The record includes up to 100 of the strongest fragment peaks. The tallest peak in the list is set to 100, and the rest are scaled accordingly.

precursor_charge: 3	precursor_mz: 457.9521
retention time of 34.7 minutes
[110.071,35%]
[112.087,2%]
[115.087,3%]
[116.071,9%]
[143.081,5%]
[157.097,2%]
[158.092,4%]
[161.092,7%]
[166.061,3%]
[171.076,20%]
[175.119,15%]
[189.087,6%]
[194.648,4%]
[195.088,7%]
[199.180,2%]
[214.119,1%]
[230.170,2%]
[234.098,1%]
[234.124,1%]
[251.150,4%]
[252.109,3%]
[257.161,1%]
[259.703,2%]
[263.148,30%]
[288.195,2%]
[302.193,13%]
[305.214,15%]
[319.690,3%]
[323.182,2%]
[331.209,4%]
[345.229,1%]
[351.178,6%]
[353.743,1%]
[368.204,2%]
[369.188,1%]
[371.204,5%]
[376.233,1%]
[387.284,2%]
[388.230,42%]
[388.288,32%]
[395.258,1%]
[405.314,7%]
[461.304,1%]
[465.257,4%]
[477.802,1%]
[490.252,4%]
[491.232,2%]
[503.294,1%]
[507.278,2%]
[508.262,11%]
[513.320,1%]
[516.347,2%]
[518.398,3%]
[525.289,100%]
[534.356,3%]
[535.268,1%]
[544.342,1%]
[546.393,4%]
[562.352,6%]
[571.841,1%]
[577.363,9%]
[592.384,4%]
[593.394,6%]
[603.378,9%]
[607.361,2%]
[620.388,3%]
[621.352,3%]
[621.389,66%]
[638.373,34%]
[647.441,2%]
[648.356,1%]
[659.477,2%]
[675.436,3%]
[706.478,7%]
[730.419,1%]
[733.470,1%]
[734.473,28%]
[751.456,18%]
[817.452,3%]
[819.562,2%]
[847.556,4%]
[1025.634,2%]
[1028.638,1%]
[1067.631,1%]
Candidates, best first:
* STK(+304.21)LIHGGVR - confident, 99%
Mods: a TMTpro tag on K3
Calculated monoisotopic mass: 1370.8319 Da
Precursor error: +1.9 ppm
Bond coverage: 7 of 9
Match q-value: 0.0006
Observed mass: 1370.834 Da
Identified fragments: 110.071 is H immonium, 112.087 is R-NH3 immonium, 157.097 is int. GV, 158.092 is y1-NH3, 161.092 is a2, 171.076 is b2-H2O, 175.119 is y1, 189.087 is b2, 195.088 is int. HG, 214.119 is int. GGV, 251.150 is int. IH, 252.109 is int. HGG, 257.161 is y2-NH3, 263.148 is y5^2, 302.193 is b3-H2O^2, 305.214 is cleaved tag, 319.690 is y6^2, 331.209 is y3, 351.178 is int. HGGV, 371.204 is y4-NH3, 376.233 is y7^2, 388.230 is y4, 395.258 is y8^3, 508.262 is y5-NH3, 516.347 is int. TK(+304.21)-H2O, 518.398 is int. K(+304.21)L-CO, 525.289 is y5, 534.356 is int. TK(+304.21), 546.393 is int. K(+304.21)L, 592.384 is y8^2, 593.394 is a3, 603.378 is b3-H2O, 621.352 is y6-NH3, 621.389 is b3, 638.373 is y6, 647.441 is int. TK(+304.21)L, 659.477 is int. K(+304.21)LI, 706.478 is a4, 734.473 is b4, 751.456 is y7, 819.562 is a5, 847.556 is b5

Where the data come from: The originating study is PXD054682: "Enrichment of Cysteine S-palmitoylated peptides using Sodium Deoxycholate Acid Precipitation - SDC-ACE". The study's record names Acyrthosiphon pisum and Mus musculus. The sample: material: tissue membrane protein fraction (pooled TMT mix of six tissues); tmt channels: kidney, heart, brain, liver, brown adipose tissue, white adipose tissue (2 replicates each), tissue mixture; extract: SDC-ACE enriched de-palmitoylated peptides; method: TMTpro labelling, high pH RP fractionation, Orbitrap Exploris 480, HCD; fraction: high pH fraction 04. Proteins were digested with trypsin. Precursor fragmentation: HCD.